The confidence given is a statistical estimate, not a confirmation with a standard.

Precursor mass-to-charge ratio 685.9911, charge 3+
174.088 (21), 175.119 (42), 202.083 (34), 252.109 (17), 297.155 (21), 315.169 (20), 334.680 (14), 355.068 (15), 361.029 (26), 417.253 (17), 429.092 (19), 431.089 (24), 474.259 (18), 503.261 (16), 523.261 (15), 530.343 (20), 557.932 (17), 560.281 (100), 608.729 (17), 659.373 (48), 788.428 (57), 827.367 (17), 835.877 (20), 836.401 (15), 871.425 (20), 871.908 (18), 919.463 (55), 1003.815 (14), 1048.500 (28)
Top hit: NSLAHNNEQEMEELNKR
Posterior probability: 99%
Other contenders: none found
Mods: none
Formula: C82H134N28O32S
Error: +3.6 ppm
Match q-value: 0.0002
Order taken from the database: N1-S2, N6-Q9, N15-K16
Peaks accounted for: a2 at 174.09, y1 at 175.12, b2 at 202.08, HN internal at 252.11, b3-H2O at 297.16, b3 at 315.17, y3 at 417.25, b5 at 523.26, y4 at 530.34, y5 at 659.37, y6 at 788.43, y13-NH3²⁺ at 827.37, y13²⁺ at 835.88, y7 at 919.46, y8 at 1048.50

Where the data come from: Recorded for this sample: organism: Plasmodium falciparum; strain: NF54; extract: streptavidin pull-down of biotinylated proteins; method: nanoLC-MS/MS Orbitrap Exploris 480 DDA positive mode. The protein sample was treated with trypsin for digestion. Fragmentation used: HCD.